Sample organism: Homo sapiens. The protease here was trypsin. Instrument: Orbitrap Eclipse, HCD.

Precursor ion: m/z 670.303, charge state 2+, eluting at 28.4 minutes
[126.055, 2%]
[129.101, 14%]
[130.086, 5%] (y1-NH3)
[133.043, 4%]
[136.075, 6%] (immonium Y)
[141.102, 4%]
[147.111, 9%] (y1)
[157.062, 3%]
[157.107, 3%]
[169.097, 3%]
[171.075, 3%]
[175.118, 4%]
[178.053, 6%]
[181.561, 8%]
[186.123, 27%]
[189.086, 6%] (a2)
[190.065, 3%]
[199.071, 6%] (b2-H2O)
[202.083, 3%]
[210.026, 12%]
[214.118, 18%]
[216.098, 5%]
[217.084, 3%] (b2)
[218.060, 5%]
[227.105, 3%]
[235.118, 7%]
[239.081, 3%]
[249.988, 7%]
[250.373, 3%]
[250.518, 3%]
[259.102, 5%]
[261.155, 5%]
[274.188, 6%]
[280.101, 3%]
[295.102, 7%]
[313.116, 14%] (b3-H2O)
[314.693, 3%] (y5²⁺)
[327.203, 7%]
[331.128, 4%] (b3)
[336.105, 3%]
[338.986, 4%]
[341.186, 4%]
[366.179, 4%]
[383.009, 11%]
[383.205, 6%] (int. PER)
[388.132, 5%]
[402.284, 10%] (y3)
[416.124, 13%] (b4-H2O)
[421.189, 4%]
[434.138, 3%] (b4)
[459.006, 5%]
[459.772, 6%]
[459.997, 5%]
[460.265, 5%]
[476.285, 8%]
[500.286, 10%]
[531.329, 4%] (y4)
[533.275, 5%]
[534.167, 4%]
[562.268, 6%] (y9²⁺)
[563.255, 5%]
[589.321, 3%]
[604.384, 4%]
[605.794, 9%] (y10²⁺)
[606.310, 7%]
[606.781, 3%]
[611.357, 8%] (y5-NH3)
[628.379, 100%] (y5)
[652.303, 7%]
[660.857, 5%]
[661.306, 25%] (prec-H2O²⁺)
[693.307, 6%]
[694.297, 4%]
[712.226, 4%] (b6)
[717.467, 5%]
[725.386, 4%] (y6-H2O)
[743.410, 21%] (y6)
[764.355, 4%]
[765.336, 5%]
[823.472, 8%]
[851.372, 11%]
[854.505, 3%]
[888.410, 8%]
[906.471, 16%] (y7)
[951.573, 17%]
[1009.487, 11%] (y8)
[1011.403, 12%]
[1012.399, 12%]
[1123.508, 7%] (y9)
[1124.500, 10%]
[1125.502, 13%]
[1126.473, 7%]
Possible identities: {"ESNCYDPERVK": "near certain"}
Theoretical neutral mass: 1338.5874 Da; Matched intensity: 41%; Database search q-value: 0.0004; Source protein: Clathrin heavy chain 1 (CLTC, Q00610); Residues: 750-760; Species: Homo sapiens; Residues the ladder does not order: R9-V10